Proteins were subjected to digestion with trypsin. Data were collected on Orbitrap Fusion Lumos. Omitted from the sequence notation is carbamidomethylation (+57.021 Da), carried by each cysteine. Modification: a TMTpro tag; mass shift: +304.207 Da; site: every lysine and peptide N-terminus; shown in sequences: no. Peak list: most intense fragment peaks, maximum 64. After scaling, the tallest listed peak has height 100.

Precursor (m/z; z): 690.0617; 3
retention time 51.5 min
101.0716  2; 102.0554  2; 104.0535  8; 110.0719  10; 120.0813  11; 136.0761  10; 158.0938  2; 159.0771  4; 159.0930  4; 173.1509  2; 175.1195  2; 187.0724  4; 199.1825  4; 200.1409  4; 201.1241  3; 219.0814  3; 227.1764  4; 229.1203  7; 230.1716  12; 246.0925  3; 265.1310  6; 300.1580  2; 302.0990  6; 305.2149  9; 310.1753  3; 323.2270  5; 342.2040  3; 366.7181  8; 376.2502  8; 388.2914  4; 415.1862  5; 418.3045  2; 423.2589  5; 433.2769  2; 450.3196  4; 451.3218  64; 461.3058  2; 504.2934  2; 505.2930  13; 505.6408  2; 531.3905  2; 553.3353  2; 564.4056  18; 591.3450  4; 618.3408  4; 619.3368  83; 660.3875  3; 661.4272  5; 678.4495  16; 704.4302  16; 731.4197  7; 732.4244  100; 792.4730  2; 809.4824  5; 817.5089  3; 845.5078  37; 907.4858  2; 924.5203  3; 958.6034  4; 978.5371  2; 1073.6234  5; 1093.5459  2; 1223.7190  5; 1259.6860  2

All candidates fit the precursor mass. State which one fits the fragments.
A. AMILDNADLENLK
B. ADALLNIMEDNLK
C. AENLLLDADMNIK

Best fit: C
A count of matched b and y ions gives 4 for A, 4 for B and 13 for C.

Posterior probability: 0.99
Labelled peaks: 102.0554 imm. E; 104.0535 imm. M; 159.0771 internal-DA-CO; 187.0724 internal-DA; 199.1825 internal-LL-CO; 201.1241 internal-LD-CO; 227.1764 internal-LL; 229.1203 internal-LD; 246.0925 internal-MN; 300.1580 internal-LDA; 302.0990 internal-DAD; 305.2149 intact tag; 342.2040 internal-LLD; 376.2502 b1; 415.1862 internal-LDAD; 451.3218 y1; 505.2930 b2; 564.4056 y2; 591.3450 a3; 619.3368 b3; 661.4272 y3-NH3; 678.4495 y3; 704.4302 a4; 732.4244 b4; 792.4730 y4-NH3; 809.4824 y4; 817.5089 a5; 845.5078 b5; 907.4858 y5-NH3; 924.5203 y5; 958.6034 b6; 978.5371 y6-NH3; 1073.6234 b7; 1093.5459 y7-NH3; 1259.6860 b9